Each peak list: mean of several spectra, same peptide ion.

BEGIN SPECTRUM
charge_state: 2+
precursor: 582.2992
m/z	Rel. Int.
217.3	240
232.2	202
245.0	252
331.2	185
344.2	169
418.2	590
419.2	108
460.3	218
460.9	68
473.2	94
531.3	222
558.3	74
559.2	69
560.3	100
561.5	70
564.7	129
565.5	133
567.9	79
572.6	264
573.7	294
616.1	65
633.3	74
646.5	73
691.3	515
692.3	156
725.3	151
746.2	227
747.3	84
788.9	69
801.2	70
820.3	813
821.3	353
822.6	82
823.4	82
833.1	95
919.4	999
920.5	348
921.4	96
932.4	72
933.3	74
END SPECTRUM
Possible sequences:
1. MLVEC[+57.0215]LSVGR [almost certain, 99%]
Modifications: carbamidomethylation on C5
Molecular formula: C48H86N14O15S2
Theoretical neutral mass: 1162.5839 Da
Intensity explained: 70%
Protein: Acyl-coenzyme A dehydrogenase (fadE, Q47146)
Location: 365-374
Protein's organism: Escherichia coli
Annotation: [(232.2, "y(2)+"), (245.0, "b(2)+"), (331.2, "y(3)+"), (344.2, "b(3)+"), (418.2, "y(4)+"), (419.2, "y(4)+ isotope"), (460.3, "y(8)++"), (473.2, "b(4)+"), (531.3, "y(5)+"), (633.3, "b(5)+"), (691.3, "y(6)+"), (692.3, "y(6)+ isotope"), (746.2, "b(6)+"), (747.3, "b(6)+ isotope"), (820.3, "y(7)+"), (821.3, "y(7)+ isotope"), (919.4, "y(8)+"), (920.5, "y(8)+ isotope"), (932.4, "b(8)+")]

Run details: Sample origin: Escherichia coli. Fragmented by CID. Fragments were measured at unit resolution, so match them within 0.5 m/z.